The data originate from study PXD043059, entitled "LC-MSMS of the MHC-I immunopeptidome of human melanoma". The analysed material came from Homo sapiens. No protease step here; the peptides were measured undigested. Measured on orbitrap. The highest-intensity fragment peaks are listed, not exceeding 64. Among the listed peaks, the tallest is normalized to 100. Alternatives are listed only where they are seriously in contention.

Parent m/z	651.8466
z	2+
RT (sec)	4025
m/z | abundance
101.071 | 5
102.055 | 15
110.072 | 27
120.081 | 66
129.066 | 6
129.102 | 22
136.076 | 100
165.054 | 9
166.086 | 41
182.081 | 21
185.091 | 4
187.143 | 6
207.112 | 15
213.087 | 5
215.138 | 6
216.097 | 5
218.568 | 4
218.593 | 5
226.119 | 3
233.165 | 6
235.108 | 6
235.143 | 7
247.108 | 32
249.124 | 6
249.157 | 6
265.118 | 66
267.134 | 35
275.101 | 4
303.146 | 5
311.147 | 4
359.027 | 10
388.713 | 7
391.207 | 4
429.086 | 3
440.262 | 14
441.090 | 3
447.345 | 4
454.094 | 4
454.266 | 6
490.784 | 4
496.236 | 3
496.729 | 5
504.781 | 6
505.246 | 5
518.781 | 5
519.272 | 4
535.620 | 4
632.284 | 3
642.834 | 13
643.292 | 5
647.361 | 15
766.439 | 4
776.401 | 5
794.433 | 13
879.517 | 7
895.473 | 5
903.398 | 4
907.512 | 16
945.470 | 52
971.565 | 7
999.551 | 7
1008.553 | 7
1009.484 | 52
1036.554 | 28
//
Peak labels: 166.086 (y1+ +F), 267.134 (y2+ +T), 235.108 (b2+ +AY), 391.207 (b3+ +R), 519.272 (b4+ +Q), 647.361 (b5+ +K), 794.433 (b6+ +F), 907.512 (b7+ +L), 454.266 (b7++), 1036.554 (b8+ +E), 518.781 (b8++), 249.124 (y2-H2O+), 388.713 (b6-H2O++), 207.112 (a2+), 766.439 (a6+), 879.517 (a7+), 642.834 (precursor-H2O++), 101.071 (Imm-Q), 102.055 (Imm-E), 120.081 (Imm-F), 136.076 (Imm-Y)
Suggested sequence: AYRQKFLETF
Match probability: 0.99
Competing matches: none found
PTMs: none | Monoisotopic mass: 1301.6768 Da | Intensity explained: 47% | Bond coverage: 8 of 9 | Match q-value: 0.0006 | Neutral mass: 1301.679 Da